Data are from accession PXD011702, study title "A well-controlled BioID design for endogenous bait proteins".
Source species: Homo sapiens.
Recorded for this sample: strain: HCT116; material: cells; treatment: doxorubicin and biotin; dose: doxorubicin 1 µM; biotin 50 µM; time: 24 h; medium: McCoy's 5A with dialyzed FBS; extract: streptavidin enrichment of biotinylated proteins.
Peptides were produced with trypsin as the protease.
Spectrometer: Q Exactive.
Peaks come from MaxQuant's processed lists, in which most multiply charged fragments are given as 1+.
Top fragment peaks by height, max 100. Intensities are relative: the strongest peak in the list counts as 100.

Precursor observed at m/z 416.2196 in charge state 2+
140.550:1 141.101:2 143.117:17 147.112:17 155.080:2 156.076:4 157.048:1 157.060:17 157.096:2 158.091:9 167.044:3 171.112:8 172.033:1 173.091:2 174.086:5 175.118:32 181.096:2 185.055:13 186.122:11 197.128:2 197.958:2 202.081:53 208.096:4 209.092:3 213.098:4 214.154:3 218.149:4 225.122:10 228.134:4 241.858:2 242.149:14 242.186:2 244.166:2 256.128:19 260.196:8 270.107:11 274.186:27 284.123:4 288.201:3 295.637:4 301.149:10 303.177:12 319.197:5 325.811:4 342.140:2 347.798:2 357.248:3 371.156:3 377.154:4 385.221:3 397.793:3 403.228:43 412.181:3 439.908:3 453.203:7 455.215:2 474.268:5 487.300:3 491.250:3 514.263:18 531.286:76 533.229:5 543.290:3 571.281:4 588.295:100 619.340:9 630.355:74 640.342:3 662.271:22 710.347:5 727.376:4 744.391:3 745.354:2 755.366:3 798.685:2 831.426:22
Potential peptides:
1) SNVQEVR - very strong, 99%
Modified residues: none | Share of listed intensity explained: 50% | Bond coverage: 6 of 6 | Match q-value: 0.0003 | Cleavage: one end was not made by the enzyme | Residues whose order the peaks leave open: none
Interpreted peaks: y1 = 175.118, y2 = 274.186, y3 = 403.228, y4 = 531.286, y5 = 630.355, y6 = 744.391, b2 = 202.081, b3 = 301.149, y1-NH3 = 158.091, y3-H2O = 385.221, y4-NH3 = 514.263, y6-NH3 = 727.376, b2-NH3 = 185.055, b3-NH3 = 284.123, b4-NH3 = 412.181, a2 = 174.086, prec = 831.426, internal VQ = 228.134